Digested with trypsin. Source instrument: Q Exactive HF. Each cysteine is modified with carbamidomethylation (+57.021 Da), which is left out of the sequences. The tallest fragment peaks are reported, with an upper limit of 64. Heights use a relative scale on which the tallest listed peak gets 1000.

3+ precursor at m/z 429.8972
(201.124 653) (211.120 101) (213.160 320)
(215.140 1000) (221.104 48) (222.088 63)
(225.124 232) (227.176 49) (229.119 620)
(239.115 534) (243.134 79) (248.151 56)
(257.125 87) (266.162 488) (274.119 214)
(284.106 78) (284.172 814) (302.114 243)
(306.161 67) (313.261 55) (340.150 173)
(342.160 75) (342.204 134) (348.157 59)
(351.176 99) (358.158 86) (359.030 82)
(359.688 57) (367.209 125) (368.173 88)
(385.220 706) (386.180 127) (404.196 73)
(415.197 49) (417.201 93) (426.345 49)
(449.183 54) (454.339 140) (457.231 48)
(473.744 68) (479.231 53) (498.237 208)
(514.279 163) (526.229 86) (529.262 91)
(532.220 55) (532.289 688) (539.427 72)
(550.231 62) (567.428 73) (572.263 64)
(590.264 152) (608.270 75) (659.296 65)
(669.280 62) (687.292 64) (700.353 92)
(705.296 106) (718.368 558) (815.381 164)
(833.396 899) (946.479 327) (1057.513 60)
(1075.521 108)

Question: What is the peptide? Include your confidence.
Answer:
* LVEIDWFTHK	99%

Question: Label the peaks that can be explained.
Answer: 284.172 -> y(2), 385.220 -> y(3), 532.289 -> y(4), 718.368 -> y(5), 359.688 -> y(5)(2+), 833.396 -> y(6), 417.201 -> y(6)(2+), 946.479 -> y(7), 473.744 -> y(7)(2+), 1075.521 -> y(8), 213.160 -> b(2), 342.204 -> b(3), 266.162 -> y(2)-H2O, 367.209 -> y(3)-H2O, 514.279 -> y(4)-H2O, 700.353 -> y(5)-H2O, 351.176 -> y(5)-NH3(2+), 815.381 -> y(6)-H2O, 1057.513 -> y(8)-H2O, 529.262 -> y(8)-H2O(2+), 201.124 -> internal VE-CO, 211.120 -> internal TH-CO, 215.140 -> internal EI-CO, 221.104 -> internal TH-H2O, 225.124 -> internal EI-H2O, 229.119 -> internal VE, 239.115 -> internal TH, 243.134 -> internal EI, 274.119 -> internal DW-CO, 302.114 -> internal DW, 368.173 -> internal FTH-H2O, 386.180 -> internal FTH, 415.197 -> internal IDW, 449.183 -> internal DWF, 457.231 -> internal VEID, 550.231 -> internal DWFT, 572.263 -> internal WFTH

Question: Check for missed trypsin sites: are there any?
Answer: None.

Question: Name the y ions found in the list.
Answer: y2, y3, y4, y5, y6, y7 and y8.

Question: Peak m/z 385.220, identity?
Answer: m/z 385.220 is assigned as y(3), that is, the last 3 residues (THK), charge 1+.

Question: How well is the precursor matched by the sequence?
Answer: The calculated m/z equals 429.8959; accordingly, the error equals +3.0 ppm.